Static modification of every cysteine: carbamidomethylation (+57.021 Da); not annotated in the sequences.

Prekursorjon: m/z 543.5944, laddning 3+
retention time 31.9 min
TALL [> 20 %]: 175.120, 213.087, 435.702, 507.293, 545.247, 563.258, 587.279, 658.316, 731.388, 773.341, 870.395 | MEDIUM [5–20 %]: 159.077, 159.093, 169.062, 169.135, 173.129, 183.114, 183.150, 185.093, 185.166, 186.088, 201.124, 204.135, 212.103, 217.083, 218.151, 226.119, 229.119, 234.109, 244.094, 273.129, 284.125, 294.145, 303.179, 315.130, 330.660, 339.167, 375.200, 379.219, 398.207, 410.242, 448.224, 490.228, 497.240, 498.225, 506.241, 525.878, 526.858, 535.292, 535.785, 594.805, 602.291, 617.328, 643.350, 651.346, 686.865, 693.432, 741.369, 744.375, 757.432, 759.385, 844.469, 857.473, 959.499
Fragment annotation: y1 175.120 | y3 375.200 | y4 490.228 | y5 587.279 | y5 2+ 294.145 | y6 658.316 | y7 773.341 | y8 870.395 | y8 2+ 435.702 | b5 506.241 | b6 563.258 | b7 2+ 330.660 | b8 759.385 | b6-H2O 545.247 | b6-H2O 2+ 273.129 | b8-H2O 741.369 | a8 731.388 | int. SP 185.093 | int. PD 213.087 | int. PDA 284.125 | int. PPSG 339.167 | int. PPSGPV 535.292
Plausible peptides:
1. HSPPSGPVPDAPDAER | high
Mods: none | Elemental formula: C69H105N21O25 | Calculated monoisotopic mass: 1627.7590 Da | Error: +1.4 ppm | Matched intensity: 59% | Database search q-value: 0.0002 | Source protein: Terpene cyclase/mutase family member (CHLRE_01g011100v5, A0A2K3E5J2) | Species: Chlamydomonas reinhardtii | Measured neutral mass: 1627.761 Da

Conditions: The biological material was derived from Chlamydomonas reinhardtii. Peptides were generated by digestion with trypsin. Instrument used: Orbitrap Exploris 480.